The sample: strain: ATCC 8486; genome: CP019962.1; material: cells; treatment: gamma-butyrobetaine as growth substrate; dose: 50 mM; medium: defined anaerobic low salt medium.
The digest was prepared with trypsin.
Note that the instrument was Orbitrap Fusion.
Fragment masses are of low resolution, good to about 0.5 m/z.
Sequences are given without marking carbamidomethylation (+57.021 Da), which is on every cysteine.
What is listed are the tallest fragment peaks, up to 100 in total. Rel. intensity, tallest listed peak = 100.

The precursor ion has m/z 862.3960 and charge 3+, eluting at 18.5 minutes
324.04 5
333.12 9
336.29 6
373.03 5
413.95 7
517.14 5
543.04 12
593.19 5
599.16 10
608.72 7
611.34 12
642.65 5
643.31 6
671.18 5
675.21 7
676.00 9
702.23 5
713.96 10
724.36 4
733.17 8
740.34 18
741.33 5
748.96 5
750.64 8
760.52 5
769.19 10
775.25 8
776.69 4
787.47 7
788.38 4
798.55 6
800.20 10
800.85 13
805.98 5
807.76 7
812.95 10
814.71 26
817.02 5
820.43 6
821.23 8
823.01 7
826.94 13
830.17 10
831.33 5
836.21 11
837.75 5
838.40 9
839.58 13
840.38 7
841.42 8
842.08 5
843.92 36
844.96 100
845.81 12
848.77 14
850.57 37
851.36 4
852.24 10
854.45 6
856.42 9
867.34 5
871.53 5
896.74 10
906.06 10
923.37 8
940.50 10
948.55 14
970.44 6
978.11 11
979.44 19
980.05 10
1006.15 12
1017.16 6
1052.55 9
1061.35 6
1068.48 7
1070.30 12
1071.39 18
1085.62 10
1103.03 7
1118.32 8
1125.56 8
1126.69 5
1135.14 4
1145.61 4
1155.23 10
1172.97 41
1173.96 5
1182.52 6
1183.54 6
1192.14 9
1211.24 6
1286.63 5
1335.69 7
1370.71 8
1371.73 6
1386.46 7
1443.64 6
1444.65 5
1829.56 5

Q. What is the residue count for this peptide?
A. Peptide length = 25 residues.

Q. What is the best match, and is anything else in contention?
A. QLGFEDGMSHISTGGGASLEFMEGK (confidence 99%)

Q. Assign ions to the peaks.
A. 333.12 = y3, 611.34 = y5, 740.34 = y6, 940.50 = y8, 1068.48 = y10, 1125.56 = y11, 1182.52 = y12, 1370.71 = y14, 854.45 = y17++, 948.55 = y19++, 1006.15 = y20++, 1070.30 = y21++, 1172.97 = y23++, 702.23 = b13++, 593.19 = y5-H2O, 1443.64 = b14-NH3, 1052.55 = b21-H2O++, 979.44 = b20-NH3++ or b20-H2O++, 856.42 = p-H2O+++, 741.33 = y6 iso1, 1126.69 = y11 iso1, 1371.73 = y14 iso1, 1444.65 = b14-NH3 iso1

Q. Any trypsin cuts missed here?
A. There are none.

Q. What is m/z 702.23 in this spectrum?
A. Identity of m/z 702.23: b13++ - the first 13 residues (QLGFEDGMSHIST), charge 2+.

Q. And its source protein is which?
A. Phosphoglycerate kinase (pgk, A0ABT5URA6), residues 360 to 384.

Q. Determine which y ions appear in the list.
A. y3, y5, y6, y8, y10, y11, y12, y14, y17, y19, y20, y21 and y23.